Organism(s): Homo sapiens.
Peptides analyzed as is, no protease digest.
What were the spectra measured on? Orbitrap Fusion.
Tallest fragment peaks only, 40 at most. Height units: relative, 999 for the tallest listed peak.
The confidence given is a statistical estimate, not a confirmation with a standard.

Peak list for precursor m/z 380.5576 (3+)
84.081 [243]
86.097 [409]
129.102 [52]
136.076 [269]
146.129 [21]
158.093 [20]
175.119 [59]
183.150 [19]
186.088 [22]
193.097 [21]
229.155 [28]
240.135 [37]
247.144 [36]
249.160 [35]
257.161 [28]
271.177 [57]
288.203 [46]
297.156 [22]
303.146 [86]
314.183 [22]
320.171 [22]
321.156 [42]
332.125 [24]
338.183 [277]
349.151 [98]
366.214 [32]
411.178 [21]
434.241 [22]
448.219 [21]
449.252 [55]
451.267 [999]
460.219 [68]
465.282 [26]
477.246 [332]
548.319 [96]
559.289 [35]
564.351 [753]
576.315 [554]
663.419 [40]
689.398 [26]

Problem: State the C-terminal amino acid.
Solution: Leucine or isoleucine, L/I.

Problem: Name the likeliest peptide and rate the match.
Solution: KQGYVIYRI, 99%

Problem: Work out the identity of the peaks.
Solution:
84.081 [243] imm K-NH3
86.097 [409] imm L/I
129.102 [52] n/a
136.076 [269] imm Y
146.129 [21] n/a
158.093 [20] internal QG-CO
175.119 [59] n/a
183.150 [19] n/a
186.088 [22] internal QG
193.097 [21] n/a
229.155 [28] n/a
240.135 [37] b2-NH3
247.144 [36] n/a
249.160 [35] n/a
257.161 [28] b2
271.177 [57] y2-NH3
288.203 [46] y2
297.156 [22] b3-NH3
303.146 [86] n/a
314.183 [22] b3
320.171 [22] internal YR
321.156 [42] n/a
332.125 [24] n/a
338.183 [277] n/a
349.151 [98] internal QGY
366.214 [32] n/a
411.178 [21] n/a
434.241 [22] y3-NH3
448.219 [21] internal QGYV
449.252 [55] a4
451.267 [999] y3
460.219 [68] b4-NH3
465.282 [26] n/a
477.246 [332] b4
548.319 [96] a5
559.289 [35] b5-NH3
564.351 [753] y4
576.315 [554] b5
663.419 [40] y5
689.398 [26] b6

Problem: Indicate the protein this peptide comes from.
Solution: Large ribosomal subunit protein eL15 (RPL15, P61313), residues 56 to 64.

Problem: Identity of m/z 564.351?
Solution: Assignment for m/z 564.351: y4, i.e. the last 4 residues (IYRI), charge 1+.

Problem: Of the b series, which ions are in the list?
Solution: b2, b3, b4, b5 and b6.

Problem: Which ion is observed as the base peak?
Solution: m/z 451.267 = y3; the last 3 residues (YRI), charge 1+.